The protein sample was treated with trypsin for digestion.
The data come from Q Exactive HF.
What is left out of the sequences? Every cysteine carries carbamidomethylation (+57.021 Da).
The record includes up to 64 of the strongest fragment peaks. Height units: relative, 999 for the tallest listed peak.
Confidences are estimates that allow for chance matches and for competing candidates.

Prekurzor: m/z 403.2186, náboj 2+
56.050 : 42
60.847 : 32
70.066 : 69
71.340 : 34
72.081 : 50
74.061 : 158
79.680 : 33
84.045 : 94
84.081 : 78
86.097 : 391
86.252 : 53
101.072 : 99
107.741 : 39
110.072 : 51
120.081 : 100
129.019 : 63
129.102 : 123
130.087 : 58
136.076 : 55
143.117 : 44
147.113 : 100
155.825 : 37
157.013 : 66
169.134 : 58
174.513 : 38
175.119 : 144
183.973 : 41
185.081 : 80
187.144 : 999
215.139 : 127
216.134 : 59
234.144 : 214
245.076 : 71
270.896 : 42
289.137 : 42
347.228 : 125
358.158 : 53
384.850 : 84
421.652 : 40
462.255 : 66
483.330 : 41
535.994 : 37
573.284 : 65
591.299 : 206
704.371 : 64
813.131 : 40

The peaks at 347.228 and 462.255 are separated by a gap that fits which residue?
The residue matching the gap of 115.027 is aspartate (D), residue mass 115.027.

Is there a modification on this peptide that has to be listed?
No, nothing to report.

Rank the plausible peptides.
- TLEDLSK	confident

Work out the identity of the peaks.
{"74.061": "a1", "84.045": "Imm-E-H2O", "84.081": "Imm-K-NH3", "86.097": "Imm-L/I", "129.102": "y1-H2O", "130.087": "y1-NH3", "147.113": "y1", "187.144": "a2", "215.139": "b2", "216.134": "y2-H2O", "234.144": "y2", "245.076": "ED internal", "347.228": "y3", "358.158": "LED internal", "462.255": "y4", "573.284": "y5-H2O", "591.299": "y5"}